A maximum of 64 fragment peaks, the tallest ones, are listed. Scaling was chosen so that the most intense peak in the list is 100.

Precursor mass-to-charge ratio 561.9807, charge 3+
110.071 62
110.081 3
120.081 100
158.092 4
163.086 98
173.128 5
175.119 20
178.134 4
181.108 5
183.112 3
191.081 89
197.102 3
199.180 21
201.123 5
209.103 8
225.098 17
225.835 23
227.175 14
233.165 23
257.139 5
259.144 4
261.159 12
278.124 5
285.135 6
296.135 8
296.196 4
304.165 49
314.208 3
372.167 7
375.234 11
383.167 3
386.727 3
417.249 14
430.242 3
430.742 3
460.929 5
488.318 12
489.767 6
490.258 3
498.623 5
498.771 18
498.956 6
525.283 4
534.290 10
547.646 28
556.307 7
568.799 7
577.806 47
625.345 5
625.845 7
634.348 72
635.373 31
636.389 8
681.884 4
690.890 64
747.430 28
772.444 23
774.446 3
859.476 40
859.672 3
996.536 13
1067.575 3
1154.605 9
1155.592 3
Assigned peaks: 175.119 -> y1, 375.234 -> y3, 488.318 -> y4, 772.444 -> y6, 386.727 -> y6++, 859.476 -> y7, 430.242 -> y7++, 996.536 -> y8, 498.771 -> y8++, 1067.575 -> y9, 534.290 -> y9++, 1154.605 -> y10, 577.806 -> y10++, 634.348 -> y11++, 690.890 -> y12++, 460.929 -> y12+++, 747.430 -> y13++, 498.623 -> y13+++, 191.081 -> b1, 304.165 -> b2, 417.249 -> b3, 525.283 -> b9++, 158.092 -> y1-NH3, 489.767 -> y8-H2O++, 490.258 -> y8-NH3++, 568.799 -> y10-H2O++, 625.345 -> y11-H2O++, 681.884 -> y12-H2O++, 163.086 -> a1, 556.307 -> precursor-NH3+++, 173.128 -> internal LS-CO, 181.108 -> internal AH-CO, 183.112 -> internal LS-H2O, 197.102 -> internal HS-CO, 199.180 -> internal LL-CO, 201.123 -> internal LS, 209.103 -> internal AH, 225.098 -> internal HS, 227.175 -> internal LL, 233.165 -> internal FI-CO, 257.139 -> internal HF-CO, 261.159 -> internal FI, 278.124 -> internal SAH-H2O, 285.135 -> internal HF, 296.135 -> internal SAH, 296.196 -> internal LLS-H2O, 314.208 -> internal LLS, 372.167 -> internal SHF, 383.167 -> internal SAHS, 110.071 -> imm(H), 120.081 -> imm(F), 498.956 -> y13+++ isotope, 625.845 -> y11-H2O++ isotope
Peptide: (+43.01)-FLLLSAHSHFISLR (confidence 0.85) / another sequence or form (confidence 0.15)
Precursor mass error: -3.2 ppm | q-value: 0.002 | Measured neutral mass: 1682.920 Da | Order not fixed by the main ion series: S12-L13

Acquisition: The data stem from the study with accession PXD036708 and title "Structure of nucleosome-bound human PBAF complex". Species of origin: Homo sapiens. The sample: strain: Expi293F; material: purified recombinant PBAF complex bound to acetylated nucleosome; treatment: DSS cross-linking with ADP-BeF3. Digested with trypsin. Spectra from Q Exactive, fragmentation method HCD.